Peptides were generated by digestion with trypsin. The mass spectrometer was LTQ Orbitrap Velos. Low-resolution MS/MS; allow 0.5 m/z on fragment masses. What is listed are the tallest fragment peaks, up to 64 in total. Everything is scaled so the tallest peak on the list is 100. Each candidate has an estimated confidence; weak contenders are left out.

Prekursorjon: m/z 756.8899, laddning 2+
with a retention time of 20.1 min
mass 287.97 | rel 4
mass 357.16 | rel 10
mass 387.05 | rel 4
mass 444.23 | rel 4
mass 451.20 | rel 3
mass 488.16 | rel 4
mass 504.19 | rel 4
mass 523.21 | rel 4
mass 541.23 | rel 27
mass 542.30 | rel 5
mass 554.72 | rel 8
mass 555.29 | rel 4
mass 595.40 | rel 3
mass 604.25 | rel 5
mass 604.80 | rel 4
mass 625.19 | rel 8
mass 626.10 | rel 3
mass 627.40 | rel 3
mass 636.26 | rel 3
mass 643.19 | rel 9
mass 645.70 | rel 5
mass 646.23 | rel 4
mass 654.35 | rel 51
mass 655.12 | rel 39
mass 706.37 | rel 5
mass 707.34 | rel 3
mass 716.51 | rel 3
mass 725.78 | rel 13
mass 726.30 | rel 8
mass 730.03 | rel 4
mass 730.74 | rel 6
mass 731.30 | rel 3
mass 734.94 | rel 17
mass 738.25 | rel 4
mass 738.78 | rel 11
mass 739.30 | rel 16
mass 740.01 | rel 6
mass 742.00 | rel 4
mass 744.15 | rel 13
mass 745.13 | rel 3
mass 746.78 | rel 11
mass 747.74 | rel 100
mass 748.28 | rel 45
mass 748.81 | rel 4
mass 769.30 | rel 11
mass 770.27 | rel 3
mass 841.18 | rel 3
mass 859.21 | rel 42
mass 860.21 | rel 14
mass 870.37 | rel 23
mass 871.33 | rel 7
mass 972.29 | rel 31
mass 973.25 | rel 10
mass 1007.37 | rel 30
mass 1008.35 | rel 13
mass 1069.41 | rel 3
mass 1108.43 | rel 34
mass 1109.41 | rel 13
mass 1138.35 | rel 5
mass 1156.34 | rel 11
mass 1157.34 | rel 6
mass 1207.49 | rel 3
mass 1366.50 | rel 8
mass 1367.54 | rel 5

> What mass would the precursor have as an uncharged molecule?
With 1.00728 as the proton mass, (m/z − 1.00728) × 2 = 1511.765 Da.

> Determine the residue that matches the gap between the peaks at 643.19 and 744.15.
Gap of 100.96 observed, consistent with residue mass 101.05 for threonine (T).

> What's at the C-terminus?
Lysine, symbol K.

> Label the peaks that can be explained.
357.16 y3 +PLK | 444.23 y4 +S | 541.23 y5 +P | 654.35 y6 +L | 769.30 y7 +D | 870.37 y8 +T | 1007.37 y9 +H | 504.19 y9^2 | 1108.43 y10 +T | 554.72 y10^2 | 1207.49 y11 +V | 604.25 y11^2 | 706.37 y13^2 +CT | 643.19 b6 | 744.15 b7 +T | 859.21 b8 +D | 972.29 b9 +L | 1069.41 b10 +P | 1156.34 b11 +S | 1366.50 b13 +PL | 523.21 y5-18 | 636.26 y6-18 | 287.97 b3-18 | 387.05 b4-18 | 488.16 b5-18 | 625.19 b6-18 | 726.30 b7-18 | 841.18 b8-18 | 1138.35 b11-18 | 747.74 precursor-18^2 | 542.30 y5+i | 745.13 b7+i | 770.27 y7+i | 860.21 b8+i | 871.33 y8+i | 973.25 b9+i | 1008.35 y9+i | 1109.41 y10+i | 1157.34 b11+i | 1367.54 b13+i

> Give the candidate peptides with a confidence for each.
  TCTVTHTDLPSPLK [0.99]

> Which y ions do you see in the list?
y3, y4, y5, y6, y7, y8, y9, y10, y11 and y13.

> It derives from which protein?
Immunoglobulin heavy constant mu (IGHM, P01871), residues 302 to 315 (other genes whose proteins hold it: 1).

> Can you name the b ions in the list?
b6, b7, b8, b9, b10, b11 and b13.

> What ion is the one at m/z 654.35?
m/z 654.35: y6, the last 6 residues (LPSPLK), charge 1+.